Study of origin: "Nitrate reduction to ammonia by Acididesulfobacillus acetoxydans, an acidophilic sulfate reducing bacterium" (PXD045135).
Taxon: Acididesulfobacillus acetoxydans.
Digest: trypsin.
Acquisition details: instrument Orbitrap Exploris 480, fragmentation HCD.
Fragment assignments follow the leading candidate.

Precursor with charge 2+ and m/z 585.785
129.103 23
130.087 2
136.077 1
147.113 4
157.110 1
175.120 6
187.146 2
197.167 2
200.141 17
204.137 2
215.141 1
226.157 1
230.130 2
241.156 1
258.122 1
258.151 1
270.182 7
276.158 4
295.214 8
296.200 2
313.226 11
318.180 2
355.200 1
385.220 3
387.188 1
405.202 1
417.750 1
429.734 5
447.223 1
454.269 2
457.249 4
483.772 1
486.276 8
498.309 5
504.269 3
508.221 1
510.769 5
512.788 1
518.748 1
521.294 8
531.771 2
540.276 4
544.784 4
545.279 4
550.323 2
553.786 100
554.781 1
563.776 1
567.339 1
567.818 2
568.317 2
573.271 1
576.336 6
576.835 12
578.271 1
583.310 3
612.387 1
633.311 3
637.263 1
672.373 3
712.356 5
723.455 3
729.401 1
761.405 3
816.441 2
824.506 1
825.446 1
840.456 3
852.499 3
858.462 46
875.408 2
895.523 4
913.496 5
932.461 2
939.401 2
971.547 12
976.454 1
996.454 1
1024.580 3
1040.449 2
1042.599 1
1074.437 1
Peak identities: [(553.786, "p-CH4SO++"), (175.120, "y1+"), (932.461, "b8-CH4SO+"), (187.146, "a2+"), (939.401, "y7-NH3+"), (1040.449, "y8-NH3+"), (508.221, "y4+"), (215.141, "b2+"), (637.263, "y5+"), (136.077, "immonium Y"), (996.454, "b8+"), (573.271, "y5-CH4SO+"), (157.110, "y1-H2O+")]
Likeliest peptide: LTYREGM(+15.99)ER (confidence 90%)
Modifications: oxidation on M7
Monoisotopic mass: 1169.5499 Da
Share of listed intensity explained: 29%
Bonds covered: 4 of 8
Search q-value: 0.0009
From protein: Aspartate--tRNA(Asp/Asn) ligase (aspS, A0A8S0WGA1)
Organism: Acididesulfobacillus acetoxydans
Precursor neutral mass: 1169.555 Da
Likely interfering peptide: AKLPKEVEEK/2 at m/z 585.84, with y1+ 147.113, b2+ 200.141, y2+ 276.158, b3+ 313.226, y3+ 405.202, y4+ 504.269, y5+ 633.311, y6+ 761.405, y7+ 858.462, y8+ 971.547, b9+ 1024.580